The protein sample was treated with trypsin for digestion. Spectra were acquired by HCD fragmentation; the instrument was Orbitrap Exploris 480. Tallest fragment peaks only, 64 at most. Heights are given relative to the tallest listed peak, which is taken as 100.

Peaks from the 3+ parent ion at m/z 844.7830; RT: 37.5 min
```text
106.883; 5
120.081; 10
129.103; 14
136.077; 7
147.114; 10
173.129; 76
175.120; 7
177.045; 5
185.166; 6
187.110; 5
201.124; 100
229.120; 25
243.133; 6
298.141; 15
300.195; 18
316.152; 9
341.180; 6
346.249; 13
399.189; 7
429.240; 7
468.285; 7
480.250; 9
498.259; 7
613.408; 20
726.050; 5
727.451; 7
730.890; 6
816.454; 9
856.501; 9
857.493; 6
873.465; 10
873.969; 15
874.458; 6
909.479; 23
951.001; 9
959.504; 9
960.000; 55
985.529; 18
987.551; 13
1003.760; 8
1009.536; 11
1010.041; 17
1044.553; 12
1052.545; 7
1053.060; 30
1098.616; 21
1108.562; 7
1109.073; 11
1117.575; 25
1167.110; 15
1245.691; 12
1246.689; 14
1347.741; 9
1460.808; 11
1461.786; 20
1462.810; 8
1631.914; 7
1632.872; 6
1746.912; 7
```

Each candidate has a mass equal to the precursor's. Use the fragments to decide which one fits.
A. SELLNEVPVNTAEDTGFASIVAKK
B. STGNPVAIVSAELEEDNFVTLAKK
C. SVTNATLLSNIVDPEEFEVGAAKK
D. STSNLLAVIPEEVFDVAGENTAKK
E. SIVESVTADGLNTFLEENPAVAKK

Answer: E

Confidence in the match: 99%
Identified fragments: 147.114 [y1] | 346.249 [y3] | 613.408 [y6] | 727.451 [y7] | 856.501 [y8] | 985.529 [y9] | 1098.616 [y10] | 1245.691 [y11] | 1460.808 [y13] | 730.890 [y13^2] | 873.465 [y16^2] | 959.504 [y18^2] | 1052.545 [y20^2] | 201.124 [b2] | 300.195 [b3] | 429.240 [b4] | 129.103 [y1-H2O] | 951.001 [y18-NH3^2] | 1108.562 [y21-NH3^2] | 498.259 [b5-H2O] | 173.129 [a2] | 187.110 [int SV] | 229.120 [int VE] | 243.133 [int LE] | 298.141 [int VES-H2O] | 316.152 [int VES] | 120.081 [F immonium] | 873.969 [y16^2 iso1] | 1109.073 [y21-NH3^2 iso1] | 1246.689 [y11 iso1]